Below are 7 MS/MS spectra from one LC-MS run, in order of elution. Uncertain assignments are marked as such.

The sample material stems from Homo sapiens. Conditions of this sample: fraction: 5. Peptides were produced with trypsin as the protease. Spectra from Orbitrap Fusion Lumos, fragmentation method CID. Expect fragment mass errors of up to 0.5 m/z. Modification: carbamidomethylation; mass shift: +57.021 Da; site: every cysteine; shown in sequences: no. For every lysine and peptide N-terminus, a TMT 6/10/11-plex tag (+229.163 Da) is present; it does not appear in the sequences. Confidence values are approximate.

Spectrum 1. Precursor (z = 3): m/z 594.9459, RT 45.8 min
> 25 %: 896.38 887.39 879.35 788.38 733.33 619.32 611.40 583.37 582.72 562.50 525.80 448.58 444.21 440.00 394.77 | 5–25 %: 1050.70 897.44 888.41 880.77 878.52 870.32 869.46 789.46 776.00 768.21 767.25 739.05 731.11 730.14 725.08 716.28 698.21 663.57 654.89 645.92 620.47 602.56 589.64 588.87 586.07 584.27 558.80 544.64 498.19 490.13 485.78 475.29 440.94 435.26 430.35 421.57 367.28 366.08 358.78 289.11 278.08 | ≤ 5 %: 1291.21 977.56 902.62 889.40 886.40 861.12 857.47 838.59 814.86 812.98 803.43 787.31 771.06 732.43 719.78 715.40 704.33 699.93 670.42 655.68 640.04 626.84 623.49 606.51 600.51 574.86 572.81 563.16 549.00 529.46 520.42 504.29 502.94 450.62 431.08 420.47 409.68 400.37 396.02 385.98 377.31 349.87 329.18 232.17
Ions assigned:
232.17: y2
289.11: y3
475.29: y4
619.32: y6
733.33: y7
367.28: y7 2+
896.38: y8
448.58: y8 2+
498.19: y9 2+
788.38: b5
394.77: b5 2+
887.39: b6
444.21: b6 2+
525.80: b7 2+
611.40: b9 2+
654.89: b10 2+
716.28: y7-NH3
879.35: y8-NH3
869.46: b6-H2O
645.92: b10-H2O 2+
739.05: b11-H2O 2+
620.47: y6 isotope
789.46: b5 isotope
870.32: b6-H2O isotope
888.41: b6 isotope
897.44: y8 isotope
First choice: EENEGVYNGSWGGR (very strong, 99%)
Share of listed intensity explained: 61%
Species: Homo sapiens
Order not shown by the fragments: E1-G5, G13-R14

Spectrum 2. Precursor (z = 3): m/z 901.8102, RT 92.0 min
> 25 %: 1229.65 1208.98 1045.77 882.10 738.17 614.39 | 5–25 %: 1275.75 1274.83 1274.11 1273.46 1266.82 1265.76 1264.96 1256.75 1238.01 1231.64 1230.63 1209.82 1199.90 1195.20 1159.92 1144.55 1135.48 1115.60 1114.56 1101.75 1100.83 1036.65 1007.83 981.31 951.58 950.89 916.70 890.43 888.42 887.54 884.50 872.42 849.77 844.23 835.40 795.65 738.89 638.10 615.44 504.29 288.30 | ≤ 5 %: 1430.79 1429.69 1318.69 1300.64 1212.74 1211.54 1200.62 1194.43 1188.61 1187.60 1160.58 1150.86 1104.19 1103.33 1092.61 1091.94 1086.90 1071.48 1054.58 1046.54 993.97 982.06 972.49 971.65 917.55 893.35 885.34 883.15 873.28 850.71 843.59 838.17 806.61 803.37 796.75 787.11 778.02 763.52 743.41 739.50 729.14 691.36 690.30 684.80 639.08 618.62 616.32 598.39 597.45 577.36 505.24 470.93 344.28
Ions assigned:
288.30: y2
504.29: y4
690.30: y6
803.37: y7
1274.83: y9
638.10: y9 2+
738.17: y11 2+
795.65: y12 2+
916.70: y14 2+
981.31: y15 2+
1045.77: y16 2+
1159.92: y18 2+
614.39: b3
743.41: b4
872.42: b5
1114.56: b7
1229.65: b8
1300.64: b9
1429.69: b10
1007.83: b13 2+
1100.83: b15 2+
1208.98: b17 2+
1199.90: b17-H2O 2+
505.24: y4 isotope
873.28: b5 isotope
1115.60: b7 isotope
1230.63: b8 isotope
1275.75: y9 isotope
1430.79: b10 isotope
First choice: RLDEELEDAEKNLGESEIR (very strong, 99%)
Share of listed intensity explained: 54%
Species: Homo sapiens
Order not shown by the fragments: L2-D3, L6-E7, K11-N12, G14-E15, S16-E17, I18-R19

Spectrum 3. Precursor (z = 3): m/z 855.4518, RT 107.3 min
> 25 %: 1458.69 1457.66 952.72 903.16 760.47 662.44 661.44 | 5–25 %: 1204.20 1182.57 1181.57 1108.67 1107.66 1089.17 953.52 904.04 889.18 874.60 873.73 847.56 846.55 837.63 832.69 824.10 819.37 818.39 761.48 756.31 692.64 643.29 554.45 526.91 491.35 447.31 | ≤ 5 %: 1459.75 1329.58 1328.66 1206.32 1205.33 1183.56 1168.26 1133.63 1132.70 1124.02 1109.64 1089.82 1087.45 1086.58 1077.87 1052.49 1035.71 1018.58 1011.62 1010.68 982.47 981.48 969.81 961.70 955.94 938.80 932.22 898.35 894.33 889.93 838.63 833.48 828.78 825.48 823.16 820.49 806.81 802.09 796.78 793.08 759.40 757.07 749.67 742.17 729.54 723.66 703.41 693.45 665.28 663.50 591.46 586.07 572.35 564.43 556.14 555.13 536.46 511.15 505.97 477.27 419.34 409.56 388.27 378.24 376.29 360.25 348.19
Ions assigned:
477.27: y2
564.43: y3
661.44: y4
760.47: y5
1010.68: y7
1107.66: y8
554.45: y8 2+
692.64: y10 2+
1089.17: y17 2+
1132.70: y18 2+
703.41: b5
818.39: b6
981.48: b7
1052.49: b8
1181.57: b9
591.46: b9 2+
1328.66: b10
1457.66: b11
846.55: b13 2+
903.16: b14 2+
952.72: b15 2+
873.73: y6 or y13 2+
662.44: y4 isotope
761.48: y5 isotope
819.37: b6 isotope
982.47: b7 isotope
1011.62: y7 isotope
1108.67: y8 isotope
1182.57: b9 isotope
1329.58: b10 isotope
1458.69: b11 isotope
First choice: ASPAFDYAEFEPHIVPSTK (very strong, 99%)
Share of listed intensity explained: 68%
Species: Homo sapiens
Order not shown by the fragments: P3-F5, T18-K19

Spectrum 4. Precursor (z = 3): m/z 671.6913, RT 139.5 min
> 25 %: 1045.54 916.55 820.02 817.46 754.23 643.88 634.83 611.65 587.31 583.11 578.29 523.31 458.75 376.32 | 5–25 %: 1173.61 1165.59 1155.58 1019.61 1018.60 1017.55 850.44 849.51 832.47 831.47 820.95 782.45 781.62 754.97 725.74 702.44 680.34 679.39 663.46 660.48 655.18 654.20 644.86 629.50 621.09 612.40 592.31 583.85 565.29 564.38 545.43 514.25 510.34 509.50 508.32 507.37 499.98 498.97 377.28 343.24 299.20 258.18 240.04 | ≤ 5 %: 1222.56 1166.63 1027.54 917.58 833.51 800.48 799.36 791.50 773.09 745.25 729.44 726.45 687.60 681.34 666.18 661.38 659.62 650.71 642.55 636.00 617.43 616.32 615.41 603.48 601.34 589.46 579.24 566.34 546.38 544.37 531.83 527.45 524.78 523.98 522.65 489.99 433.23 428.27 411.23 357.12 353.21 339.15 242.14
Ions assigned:
376.32: y1
507.37: y2
564.38: y3
679.39: y4
849.51: y6
498.97: y7 2+
343.24: b1
831.47: b5
1017.55: b6
509.50: b6 2+
611.65: b8 2+
725.74: b10 2+
754.23: b11 2+
527.45: a3
583.11: b7 2+ or y8-H2O 2+
377.28: y1 isotope
565.29: y3 isotope
832.47: b5 isotope
First choice: IPDYLWM(+15.99)GLDGMK (strong, 90%)
Share of listed intensity explained: 23%
Species: Homo sapiens
Order not shown by the fragments: P2-L5

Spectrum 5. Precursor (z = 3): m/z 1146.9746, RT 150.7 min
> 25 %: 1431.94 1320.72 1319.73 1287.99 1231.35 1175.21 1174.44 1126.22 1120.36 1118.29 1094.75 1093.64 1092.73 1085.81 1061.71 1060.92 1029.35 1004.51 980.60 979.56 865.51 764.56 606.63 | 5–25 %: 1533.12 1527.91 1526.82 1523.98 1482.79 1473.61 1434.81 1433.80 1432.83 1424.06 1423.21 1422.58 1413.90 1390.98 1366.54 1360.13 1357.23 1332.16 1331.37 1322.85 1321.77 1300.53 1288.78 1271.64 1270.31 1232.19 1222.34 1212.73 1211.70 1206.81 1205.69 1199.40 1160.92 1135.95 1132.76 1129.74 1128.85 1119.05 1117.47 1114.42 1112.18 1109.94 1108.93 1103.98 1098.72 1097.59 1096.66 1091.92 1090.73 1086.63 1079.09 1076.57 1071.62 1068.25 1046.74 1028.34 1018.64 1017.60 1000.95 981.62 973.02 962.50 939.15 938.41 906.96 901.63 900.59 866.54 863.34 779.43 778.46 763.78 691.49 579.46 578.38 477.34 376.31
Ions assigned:
376.31: y1
477.34: y2
578.38: y3
691.49: y4
778.46: y5
865.51: y6
979.56: y7
1092.73: y8
1205.69: y9
1319.73: y10
1432.83: y11
1270.31: y21 2+
900.59: b4
1096.66: b6
1211.70: b7
606.63: b7 2+
1526.82: b10
938.41: b13 2+
1004.51: b14 2+
1060.92: b15 2+
1174.44: b17 2+
1287.99: b19 2+
1331.37: b20 2+
962.50: y7-NH3
579.46: y3 isotope
866.54: y6 isotope
980.60: y7 isotope
1093.64: y8 isotope
1206.81: y9 isotope
1320.72: y10 isotope
1433.80: y11 isotope
First choice: KISIPVDISDSDM(+15.99)MLNIINSSITTK (moderate, 80%); or KISIPVDISDSDMM(+15.99)LNIINSSITTK (very weak, 20%)
Same sequence; the site is what is uncertain.
Species: Homo sapiens

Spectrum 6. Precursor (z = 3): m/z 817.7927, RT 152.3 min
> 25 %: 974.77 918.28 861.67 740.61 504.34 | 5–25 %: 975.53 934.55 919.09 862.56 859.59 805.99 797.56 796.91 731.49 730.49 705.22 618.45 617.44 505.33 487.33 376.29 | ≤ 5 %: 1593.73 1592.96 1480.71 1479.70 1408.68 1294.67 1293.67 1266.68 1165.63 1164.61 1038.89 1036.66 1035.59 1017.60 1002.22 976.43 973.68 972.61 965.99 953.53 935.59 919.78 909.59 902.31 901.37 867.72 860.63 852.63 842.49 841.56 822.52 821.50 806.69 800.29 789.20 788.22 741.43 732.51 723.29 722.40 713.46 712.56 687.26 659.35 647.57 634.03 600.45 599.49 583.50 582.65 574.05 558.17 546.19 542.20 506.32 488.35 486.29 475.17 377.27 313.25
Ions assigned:
376.29: y1
504.34: y2
617.44: y3
730.49: y4
859.59: y5
972.61: y6
722.40: b4
821.50: b5
934.55: b6
1035.59: b7
1164.61: b8
1293.67: b9
647.57: b9 2+
1408.68: b10
705.22: b10 2+
1479.70: b11
740.61: b11 2+
796.91: b12 2+
861.67: b13 2+
918.28: b14 2+
974.77: b15 2+
486.29: y2-H2O
599.49: y3-H2O
600.45: y3-NH3
574.05: b8-H2O 2+
852.63: b13-H2O 2+
377.27: y1 isotope
505.33: y2 isotope
618.45: y3 isotope
723.29: b4 isotope
822.52: b5 isotope
860.63: y5 isotope
935.59: b6 isotope
973.68: y6 isotope
1036.66: b7 isotope
1165.63: b8 isotope
1480.71: b11 isotope
First choice: YITDVLTEEDALEILQK (very strong, 99%)
Share of listed intensity explained: 78%
Species: Homo sapiens
Order not shown by the fragments: Y1-D4

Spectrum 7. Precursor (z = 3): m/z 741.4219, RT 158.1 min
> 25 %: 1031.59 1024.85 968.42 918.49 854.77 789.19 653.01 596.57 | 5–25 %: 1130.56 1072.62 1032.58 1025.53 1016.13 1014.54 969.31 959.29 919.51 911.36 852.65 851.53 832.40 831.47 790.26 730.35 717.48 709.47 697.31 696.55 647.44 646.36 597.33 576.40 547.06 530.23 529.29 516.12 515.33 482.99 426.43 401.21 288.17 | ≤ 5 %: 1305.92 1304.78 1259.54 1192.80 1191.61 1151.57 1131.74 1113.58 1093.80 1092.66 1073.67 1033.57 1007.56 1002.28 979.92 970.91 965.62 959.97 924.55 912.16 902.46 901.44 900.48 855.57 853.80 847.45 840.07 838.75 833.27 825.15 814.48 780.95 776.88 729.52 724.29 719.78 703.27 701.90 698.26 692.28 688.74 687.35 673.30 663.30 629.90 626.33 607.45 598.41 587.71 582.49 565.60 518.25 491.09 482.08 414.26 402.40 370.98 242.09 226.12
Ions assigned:
288.17: y2
401.21: y3
515.33: y4
646.36: y5
717.48: y6
831.47: y7
918.49: y8
1031.59: y9
1130.56: y10
847.45: y15 2+
414.26: b2
529.29: b3
626.33: b4
851.53: b6
482.99: b7 2+
1092.66: b8
1191.61: b9
596.57: b9 2+
1304.78: b10
653.01: b10 2+
696.55: b11 2+
789.19: b13 2+
854.77: b14 2+
968.42: b16 2+
1024.85: b17 2+
900.48: y8-H2O
901.44: y8-NH3
402.40: y3 isotope
530.23: b3 isotope
647.44: y5 isotope
832.40: y7 isotope
1032.58: y9 isotope
1131.74: y10 isotope
1305.92: b10 isotope
First choice: ALDPPQLQVISNAMNLLR (very strong, 99%)
Share of listed intensity explained: 68%
Species: Homo sapiens
Order not shown by the fragments: A1-L2, P5-Q6